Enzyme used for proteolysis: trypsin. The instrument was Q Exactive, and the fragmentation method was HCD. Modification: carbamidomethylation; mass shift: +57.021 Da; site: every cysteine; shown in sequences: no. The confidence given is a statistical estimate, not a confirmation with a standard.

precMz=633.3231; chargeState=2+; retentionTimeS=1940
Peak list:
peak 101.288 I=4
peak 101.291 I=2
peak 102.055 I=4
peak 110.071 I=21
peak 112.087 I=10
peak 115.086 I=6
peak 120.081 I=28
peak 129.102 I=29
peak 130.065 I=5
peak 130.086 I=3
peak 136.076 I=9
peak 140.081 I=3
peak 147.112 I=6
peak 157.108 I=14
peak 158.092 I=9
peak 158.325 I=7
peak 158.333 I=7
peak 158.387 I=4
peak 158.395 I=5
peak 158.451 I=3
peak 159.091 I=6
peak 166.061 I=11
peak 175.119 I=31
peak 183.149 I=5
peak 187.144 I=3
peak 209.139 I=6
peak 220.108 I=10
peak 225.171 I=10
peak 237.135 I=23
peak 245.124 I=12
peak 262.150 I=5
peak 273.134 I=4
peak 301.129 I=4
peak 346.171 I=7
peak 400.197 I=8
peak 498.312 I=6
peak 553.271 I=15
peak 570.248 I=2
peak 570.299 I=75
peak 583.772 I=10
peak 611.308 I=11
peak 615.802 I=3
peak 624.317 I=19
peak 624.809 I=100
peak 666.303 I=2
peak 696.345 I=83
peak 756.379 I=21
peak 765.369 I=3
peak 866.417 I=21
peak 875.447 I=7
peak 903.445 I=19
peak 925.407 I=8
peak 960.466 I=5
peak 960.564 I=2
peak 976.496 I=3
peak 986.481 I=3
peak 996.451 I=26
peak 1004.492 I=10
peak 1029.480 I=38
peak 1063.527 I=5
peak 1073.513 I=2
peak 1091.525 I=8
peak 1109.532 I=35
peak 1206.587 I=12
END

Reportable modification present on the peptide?
No modification to report.

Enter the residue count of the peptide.
Residue count: 11.

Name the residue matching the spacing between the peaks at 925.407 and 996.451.
Gap: 71.044 | Match: alanine (A) | Residue mass: 71.037

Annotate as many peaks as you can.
{"immonium R-NH3": 112.087, "immonium F": 120.081, "y1-H2O": 157.108, "y1-NH3": 158.092, "immonium W": 159.091, "y1": 175.119, "y2-NH3": 245.124, "y2": 262.150, "y3-NH3": 346.171, "b6-NH3": 553.271, "b6": 570.299, "prec-H2O++": 624.317, "prec-NH3++": 624.809, "y5": 696.345, "b7": 756.379, "a8": 875.447, "b8": 903.445, "y8": 925.407, "a9": 976.496, "b9-H2O": 986.481, "y9": 996.451, "b9": 1004.492, "a10": 1063.527, "b10-H2O": 1073.513, "b10": 1091.525, "y10": 1109.532}

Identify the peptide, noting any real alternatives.
RLAGGDWFTSR
Assignment confidence: near certain

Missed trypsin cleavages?
The count is 1, after R1.

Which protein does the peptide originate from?
Serine/threonine-protein phosphatase 2A 65 kDa regulatory subunit A alpha isoform (PPP2R1A, P30153), residues 134 to 144.

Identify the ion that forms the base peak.
The ion prec-NH3++ accounts for m/z 624.809: the whole peptide after loss of ammonia.

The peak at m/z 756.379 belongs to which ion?
The ion observed at m/z 756.379 is b7. It represents the first 7 residues (RLAGGDW), charge 1+.